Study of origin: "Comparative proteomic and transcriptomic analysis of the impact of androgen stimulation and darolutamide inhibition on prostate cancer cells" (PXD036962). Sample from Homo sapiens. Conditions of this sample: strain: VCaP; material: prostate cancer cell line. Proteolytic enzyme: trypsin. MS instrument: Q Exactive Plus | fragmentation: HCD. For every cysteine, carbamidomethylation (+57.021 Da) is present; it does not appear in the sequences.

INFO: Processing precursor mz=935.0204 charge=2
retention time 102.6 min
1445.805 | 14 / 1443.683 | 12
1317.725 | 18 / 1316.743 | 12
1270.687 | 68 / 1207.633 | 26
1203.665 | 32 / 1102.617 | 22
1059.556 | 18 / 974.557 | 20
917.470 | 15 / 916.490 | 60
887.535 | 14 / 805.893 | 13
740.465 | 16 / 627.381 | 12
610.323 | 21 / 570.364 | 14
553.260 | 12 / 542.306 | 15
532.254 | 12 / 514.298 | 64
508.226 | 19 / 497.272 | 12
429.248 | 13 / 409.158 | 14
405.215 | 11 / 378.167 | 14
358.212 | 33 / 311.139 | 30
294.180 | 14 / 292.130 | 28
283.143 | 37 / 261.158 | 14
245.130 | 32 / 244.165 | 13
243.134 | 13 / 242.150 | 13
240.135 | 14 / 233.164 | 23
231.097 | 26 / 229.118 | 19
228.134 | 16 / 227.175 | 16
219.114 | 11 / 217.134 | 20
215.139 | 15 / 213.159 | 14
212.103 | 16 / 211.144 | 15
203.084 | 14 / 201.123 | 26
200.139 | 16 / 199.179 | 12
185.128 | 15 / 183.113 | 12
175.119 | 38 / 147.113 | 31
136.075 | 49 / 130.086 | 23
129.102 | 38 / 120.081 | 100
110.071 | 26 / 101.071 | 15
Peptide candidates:
  YFLELTQSFIIPLER 0.90
Modified residues: none; Mass error: +9.6 ppm; Share of listed intensity explained: 35%; Protein: Protein DENND6A (DENND6A, Q8IWF6); Precursor neutral mass: 1868.026 Da
Ions assigned: y_1 (175.12), y_4 (514.30), y_5 (627.38), y_6 (740.47), y_7 (887.54), y_8 (974.56), y_9 (1102.62), y_10 (1203.67), y_11 (1316.74), y_12 (1445.81), b_2 (311.14), b_4 (553.26), y_4-NH3 (497.27), a_2 (283.14), Q immonium (101.07), F immonium (120.08), Y immonium (136.08)